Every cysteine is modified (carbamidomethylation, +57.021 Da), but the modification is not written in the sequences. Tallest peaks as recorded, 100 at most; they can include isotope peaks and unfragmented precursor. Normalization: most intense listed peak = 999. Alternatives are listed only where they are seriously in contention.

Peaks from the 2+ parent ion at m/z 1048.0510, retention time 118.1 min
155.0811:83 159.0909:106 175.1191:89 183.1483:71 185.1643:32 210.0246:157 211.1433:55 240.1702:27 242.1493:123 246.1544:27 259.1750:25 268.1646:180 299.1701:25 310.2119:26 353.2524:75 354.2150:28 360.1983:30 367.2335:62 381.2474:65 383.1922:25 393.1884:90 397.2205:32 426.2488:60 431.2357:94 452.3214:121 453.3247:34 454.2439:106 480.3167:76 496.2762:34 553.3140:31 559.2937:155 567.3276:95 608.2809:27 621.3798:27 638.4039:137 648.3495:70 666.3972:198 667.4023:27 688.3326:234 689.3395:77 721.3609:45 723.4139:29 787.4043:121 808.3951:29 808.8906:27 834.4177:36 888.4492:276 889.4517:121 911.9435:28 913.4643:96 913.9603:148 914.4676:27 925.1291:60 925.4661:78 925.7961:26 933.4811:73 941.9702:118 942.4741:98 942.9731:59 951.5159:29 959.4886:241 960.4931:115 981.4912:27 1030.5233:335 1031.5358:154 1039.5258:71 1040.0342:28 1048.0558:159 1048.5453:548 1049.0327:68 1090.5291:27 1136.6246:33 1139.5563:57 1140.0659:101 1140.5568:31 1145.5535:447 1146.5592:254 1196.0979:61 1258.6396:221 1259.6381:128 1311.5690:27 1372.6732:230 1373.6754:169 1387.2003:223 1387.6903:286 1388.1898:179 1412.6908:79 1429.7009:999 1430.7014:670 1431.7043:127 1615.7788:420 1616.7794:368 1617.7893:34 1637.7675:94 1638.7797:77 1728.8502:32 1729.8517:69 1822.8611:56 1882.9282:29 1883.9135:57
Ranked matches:
  VLGPLWGNLDAATVEQANAR (firm)
Error: +0.8 ppm
Intensity explained: 71%
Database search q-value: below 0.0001
Organism: Pseudomonas aeruginosa
Order taken from the database: V1-L2
Peaks accounted for:
  1429.7009 y14
  1430.7014 y14+i
  1145.5535 y11
  1615.7788 y15
  1616.7794 y15+i
  1030.5233 y10
  888.4492 y8
  1146.5592 y11+i
  959.4886 y9
  688.3326 y6
  1372.6732 y13
  1258.6396 y12
  666.3972 b6
  268.1646 int LGP
  1373.6754 y13+i
  559.2937 y5
  1031.5358 y10+i
  913.9603 y17²⁺+i
  638.4039 a6
  1259.6381 y12+i
  1431.7043 y14+2i
  452.3214 a5
  889.4517 y8+i
  787.4043 y7
  941.9702 y18²⁺
  960.4931 y9+i
  159.0909 imm. W
  454.2439 int GPLW
  942.4741 y18²⁺+i
  913.4643 y17²⁺
  431.2357 y4
  175.1191 y1
  155.0811 int GP
  1412.6908 y14-NH3
  689.3395 y6+i
  480.3167 b5
  183.1483 int PL-CO
  1039.5258 p-NH3²⁺
  381.2474 int LGPL
  367.2335 b4
  942.9731 y18²⁺+2i
  211.1433 int PL
  1617.7893 y15+2i
  453.3247 a5+i
  1728.8502 y16
  185.1643 a2
  397.2205 int PLW
  360.1983 y3
  808.3951 y15²⁺
  1882.9282 y18
  723.4139 b7
  1040.0342 p-NH3²⁺+i
  667.4023 b6+i
  914.4676 y17²⁺+2i
  246.1544 y2
  808.8906 y15²⁺+i

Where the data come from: The sample was sourced from Pseudomonas aeruginosa PAO1. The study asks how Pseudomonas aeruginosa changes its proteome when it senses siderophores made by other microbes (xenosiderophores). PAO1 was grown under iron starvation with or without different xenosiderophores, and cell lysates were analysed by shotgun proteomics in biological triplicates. Proteins were proteolysed with trypsin. Spectra from Q Exactive.